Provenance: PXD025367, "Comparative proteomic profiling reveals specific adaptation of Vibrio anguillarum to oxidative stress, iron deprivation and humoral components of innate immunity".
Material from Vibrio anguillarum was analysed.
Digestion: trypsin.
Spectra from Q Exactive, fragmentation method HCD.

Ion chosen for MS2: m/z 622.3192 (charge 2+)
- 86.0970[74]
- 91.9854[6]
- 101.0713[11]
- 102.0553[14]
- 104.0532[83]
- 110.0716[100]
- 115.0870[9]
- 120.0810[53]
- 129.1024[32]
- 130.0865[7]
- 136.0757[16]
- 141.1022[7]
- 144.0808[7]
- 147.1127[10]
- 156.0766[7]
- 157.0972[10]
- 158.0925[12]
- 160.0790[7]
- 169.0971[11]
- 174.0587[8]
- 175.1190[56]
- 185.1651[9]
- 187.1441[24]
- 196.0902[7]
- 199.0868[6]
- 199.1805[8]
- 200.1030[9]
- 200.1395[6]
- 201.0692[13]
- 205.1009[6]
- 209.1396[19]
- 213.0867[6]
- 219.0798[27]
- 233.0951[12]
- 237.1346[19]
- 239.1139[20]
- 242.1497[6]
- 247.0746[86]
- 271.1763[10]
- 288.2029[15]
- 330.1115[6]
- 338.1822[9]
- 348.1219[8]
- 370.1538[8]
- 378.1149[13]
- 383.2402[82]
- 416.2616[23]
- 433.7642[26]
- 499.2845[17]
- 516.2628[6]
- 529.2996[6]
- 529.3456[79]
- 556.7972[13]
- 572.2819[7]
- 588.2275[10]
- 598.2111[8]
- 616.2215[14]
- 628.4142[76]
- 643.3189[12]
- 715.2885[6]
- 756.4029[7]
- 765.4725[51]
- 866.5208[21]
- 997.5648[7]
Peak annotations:
| m/z | ion |
|---|---|
| 110.0716 | Imm-H |
| 247.0746 | b2 |
| 104.0532 | Imm-M |
| 383.2402 | y6^2 |
| 529.3456 | y4 |
| 628.4142 | y5 |
| 86.0970 | Imm-L/I |
| 175.1190 | y1 |
| 765.4725 | y6 |
| 219.0798 | a2 |
| 433.7642 | y7^2 |
| 416.2616 | y3 |
| 866.5208 | y7 |
| 239.1139 | internal-TH |
| 209.1396 | internal-HV-CO |
| 237.1346 | internal-HV |
| 499.2845 | y8^2 |
| 288.2029 | y2 |
| 616.2215 | b5 |
| 556.7972 | y9^2 |
| 378.1149 | b3 |
| 158.0925 | y1-NH3 |
| 233.0951 | internal-MT |
| 101.0713 | Imm-Q |
| 588.2275 | a5 |
| 271.1763 | y2-NH3 |
| 338.1822 | internal-THV |
| 598.2111 | b5-H2O |
| 370.1538 | internal-MTH |
| 348.1219 | internal-DMT |
| 997.5648 | y8 |
| 205.1009 | internal-MT-CO |
| 330.1115 | internal-DMT-H2O |
| 715.2885 | b6 |
| 242.1497 | internal-LQ |
Proposed peptides:
1) MDMTHVLQLR [0.99]
Mods: none
Chemical formula: C52H90N16O15S2
Theoretical neutral mass: 1242.6213 Da
Error: +2.0 ppm
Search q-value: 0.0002
Source protein: Pyruvate dehydrogenase E1 component (aceE, A0A289G9Q7)
Protein positions: 411-420
Measured neutral mass: 1242.624 Da